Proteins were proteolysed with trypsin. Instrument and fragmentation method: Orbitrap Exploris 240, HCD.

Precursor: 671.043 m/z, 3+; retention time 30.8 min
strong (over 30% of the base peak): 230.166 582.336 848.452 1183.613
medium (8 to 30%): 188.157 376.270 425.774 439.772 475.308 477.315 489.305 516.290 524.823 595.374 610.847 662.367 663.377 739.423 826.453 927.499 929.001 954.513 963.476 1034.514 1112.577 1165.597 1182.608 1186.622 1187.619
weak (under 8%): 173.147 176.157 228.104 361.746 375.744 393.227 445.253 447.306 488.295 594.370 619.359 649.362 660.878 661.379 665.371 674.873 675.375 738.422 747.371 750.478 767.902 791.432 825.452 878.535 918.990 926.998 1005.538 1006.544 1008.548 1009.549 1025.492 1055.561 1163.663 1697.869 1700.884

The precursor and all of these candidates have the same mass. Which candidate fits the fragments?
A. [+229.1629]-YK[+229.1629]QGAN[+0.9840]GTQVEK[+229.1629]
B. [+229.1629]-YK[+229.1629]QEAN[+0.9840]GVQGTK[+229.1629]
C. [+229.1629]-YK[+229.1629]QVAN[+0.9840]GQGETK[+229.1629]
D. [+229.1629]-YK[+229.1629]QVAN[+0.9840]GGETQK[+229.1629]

[+229.1629]-YK[+229.1629]QVAN[+0.9840]GQGETK[+229.1629] (C). b and y ions matched in the spectrum: 7 for A, 9 for B, 19 for C and 15 for D.

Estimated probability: 99%
Annotation:
tag ion 230.166
b2++ 375.744
y1+ 376.270
b1+ 393.227
b3++ 439.772
y2+ 477.315
b4++ 489.305
b5++ 524.823
b6++ 582.336
b7++ 610.847
y4+ 663.377
p-NH3+++ 665.371
b8++ 674.873
b8++ 13C 675.375
b2+ 750.478
b10++ 767.902
y5+ 791.432
y6+ 848.452
b3+ 878.535
y7+ 963.476
y8+ 1034.514
b6+ 1163.663